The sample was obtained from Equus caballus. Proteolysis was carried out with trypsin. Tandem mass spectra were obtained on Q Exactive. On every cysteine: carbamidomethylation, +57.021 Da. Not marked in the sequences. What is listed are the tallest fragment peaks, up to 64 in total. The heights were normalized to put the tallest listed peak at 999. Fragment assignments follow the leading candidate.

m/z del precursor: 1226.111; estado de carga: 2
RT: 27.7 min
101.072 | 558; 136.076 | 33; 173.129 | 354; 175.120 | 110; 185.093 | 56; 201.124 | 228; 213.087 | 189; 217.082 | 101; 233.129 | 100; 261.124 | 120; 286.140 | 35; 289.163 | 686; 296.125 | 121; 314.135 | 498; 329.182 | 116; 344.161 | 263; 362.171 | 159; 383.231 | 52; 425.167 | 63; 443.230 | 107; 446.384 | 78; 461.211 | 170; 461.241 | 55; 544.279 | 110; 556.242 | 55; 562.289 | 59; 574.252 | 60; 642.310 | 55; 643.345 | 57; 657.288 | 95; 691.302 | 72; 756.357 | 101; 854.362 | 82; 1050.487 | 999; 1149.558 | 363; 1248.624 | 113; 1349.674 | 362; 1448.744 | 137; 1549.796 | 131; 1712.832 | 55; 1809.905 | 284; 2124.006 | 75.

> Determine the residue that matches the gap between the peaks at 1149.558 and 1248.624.
The separation is 99.066, consistent with valine (V) at residue mass 99.068.

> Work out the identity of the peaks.
175.120 (y1), 289.163 (y3), 461.211 (y5), 691.302 (y7), 854.362 (y8), 1050.487 (y10), 1149.558 (y11), 1248.624 (y12), 1349.674 (y13), 1448.744 (y14), 1549.796 (y15), 1809.905 (y17), 201.124 (b2), 329.182 (b3), 642.310 (b6), 173.129 (a2), 185.093 (PD-CO internal), 213.087 (PD internal), 217.082 (DT internal), 233.129 (PY-CO internal), 261.124 (PY internal), 296.125 (PDT-H2O internal), 314.135 (PDT internal), 344.161 (TPY-H2O internal), 362.171 (TPY internal), 461.241 (PYTV internal), 562.289 (PYTVT internal), 574.252 (PDTPY internal), 101.072 (imm(Q)), 136.076 (imm(Y))

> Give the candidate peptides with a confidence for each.
SLQPDTPYTVTVVPVYTEGDGGR
Estimated probability: 99%